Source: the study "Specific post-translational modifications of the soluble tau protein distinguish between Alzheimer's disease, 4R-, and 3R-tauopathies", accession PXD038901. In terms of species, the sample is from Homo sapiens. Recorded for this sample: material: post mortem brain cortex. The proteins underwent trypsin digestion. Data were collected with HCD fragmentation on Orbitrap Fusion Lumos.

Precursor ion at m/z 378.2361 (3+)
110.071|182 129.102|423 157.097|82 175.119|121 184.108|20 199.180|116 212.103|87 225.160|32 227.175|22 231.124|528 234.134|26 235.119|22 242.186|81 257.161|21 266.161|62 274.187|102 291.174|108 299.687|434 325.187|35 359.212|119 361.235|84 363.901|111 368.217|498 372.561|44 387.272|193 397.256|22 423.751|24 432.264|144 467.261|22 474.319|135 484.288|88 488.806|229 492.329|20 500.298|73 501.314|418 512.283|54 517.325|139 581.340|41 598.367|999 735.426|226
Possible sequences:
#1 [Carbamyl]-LLKHPNIVR (probable)
Modifications: carbamylation on the N-terminus; Molecular formula: C51H89N17O12; Theoretical neutral mass: 1131.6877 Da; Error: -1.0 ppm; Backbone bonds with an ion: 8 of 8; Precursor neutral mass: 1131.686 Da; Residues whose order the peaks leave open: none
Interpreted peaks: 598.367 [y5], 368.217 [y6++], 299.687 [y5++], 129.102 [a1], 501.314 [y4], 488.806 [y8++], 735.426 [y6], 387.272 [y3], 110.071 [immonium H], 432.264 [y7++], 517.325 [b4-H2O], 175.119 [y1], 291.174 [y5-NH3++], 274.187 [y2], 484.288 [y4-NH3], 212.103 [int(PN)], 157.097 [b1], 242.186 [a2], 266.161 [int(KH)], 372.561 [p-NH3+++], 581.340 [y5-NH3], 325.187 [int(PNI)], 423.751 [y7-NH3++], 235.119 [int(HP)], 257.161 [y2-NH3], 184.108 [int(PN-CO)]